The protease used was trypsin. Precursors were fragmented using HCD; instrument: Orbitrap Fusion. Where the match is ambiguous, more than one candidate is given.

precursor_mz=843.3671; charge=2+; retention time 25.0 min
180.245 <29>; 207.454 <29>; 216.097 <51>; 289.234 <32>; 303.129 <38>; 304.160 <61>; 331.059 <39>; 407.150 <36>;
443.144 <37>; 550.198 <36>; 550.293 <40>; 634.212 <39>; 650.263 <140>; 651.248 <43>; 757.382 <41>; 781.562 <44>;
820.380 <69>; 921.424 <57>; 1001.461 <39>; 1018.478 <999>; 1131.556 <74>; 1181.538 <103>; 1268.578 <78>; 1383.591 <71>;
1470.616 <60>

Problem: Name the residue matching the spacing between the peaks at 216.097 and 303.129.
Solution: Gap: 87.032 | Match: serine (S) | Residue mass: 87.032

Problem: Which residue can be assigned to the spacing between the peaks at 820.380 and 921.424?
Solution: With a residue mass of 101.048, threonine (T) matches the gap of 101.044.

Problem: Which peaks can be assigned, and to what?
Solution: 304.160 -> y2 +ER, 650.263 -> y6, 820.380 -> y8 +GL, 921.424 -> y9 +T, 1018.478 -> y10 +P, 1181.538 -> y11 +Y, 1268.578 -> y12 +S, 1383.591 -> y13 +D, 1470.616 -> y14 +S, 216.097 -> b2 +TN, 303.129 -> b3 +S, 1001.461 -> y10-NH3

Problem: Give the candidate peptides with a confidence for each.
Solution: TNSDSYPTGLGSSDER
Confidence: firm, 99%